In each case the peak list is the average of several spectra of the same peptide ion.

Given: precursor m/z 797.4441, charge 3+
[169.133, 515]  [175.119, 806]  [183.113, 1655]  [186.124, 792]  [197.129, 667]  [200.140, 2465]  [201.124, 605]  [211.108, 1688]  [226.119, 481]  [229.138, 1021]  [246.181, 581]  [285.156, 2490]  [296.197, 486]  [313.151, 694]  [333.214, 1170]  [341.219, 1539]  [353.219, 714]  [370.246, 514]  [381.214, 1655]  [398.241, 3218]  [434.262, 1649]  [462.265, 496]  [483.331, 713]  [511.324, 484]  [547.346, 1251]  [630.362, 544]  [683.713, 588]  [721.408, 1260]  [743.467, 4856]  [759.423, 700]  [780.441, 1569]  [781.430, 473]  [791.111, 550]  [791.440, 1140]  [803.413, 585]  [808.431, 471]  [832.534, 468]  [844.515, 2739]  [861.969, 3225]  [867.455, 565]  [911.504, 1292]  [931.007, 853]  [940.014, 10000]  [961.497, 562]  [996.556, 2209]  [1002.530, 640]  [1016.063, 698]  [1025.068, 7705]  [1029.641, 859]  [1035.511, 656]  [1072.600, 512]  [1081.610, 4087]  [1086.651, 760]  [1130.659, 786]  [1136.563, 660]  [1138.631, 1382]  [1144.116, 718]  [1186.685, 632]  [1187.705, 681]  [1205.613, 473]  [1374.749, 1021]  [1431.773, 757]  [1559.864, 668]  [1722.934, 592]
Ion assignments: 246.181 = y2 +VK | 333.214 = y3 +S | 434.262 = y4 +T | 547.346 = y5 +L | 743.467 = y7 +PV | 844.515 = y8 +T | 1029.641 = y10 +GK | 630.362 = y12++ +ET | 1374.749 = y13 +D | 341.219 = b3 +INL | 398.241 = b4 +G | 511.324 = b5 +I | 211.108 = b2-NH3 | 381.214 = b4-NH3 | 200.140 = a2 | 370.246 = a4 | 483.331 = a5 | 791.440 = parent-H2O+++ | 285.156 = NLG internal
Assignment: INLGIGVYK[+58.0055]DETGKTPVLTSVK (prob. 99%)
PTMs: carboxymethylation on K9 | Calculated monoisotopic mass: 2389.3104 Da | Source protein: Aspartate aminotransferase (aspC, P00509) | Residues: 29-50 | Protein's organism: Escherichia coli

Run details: organism=Escherichia coli. Precursors were fragmented using HCD.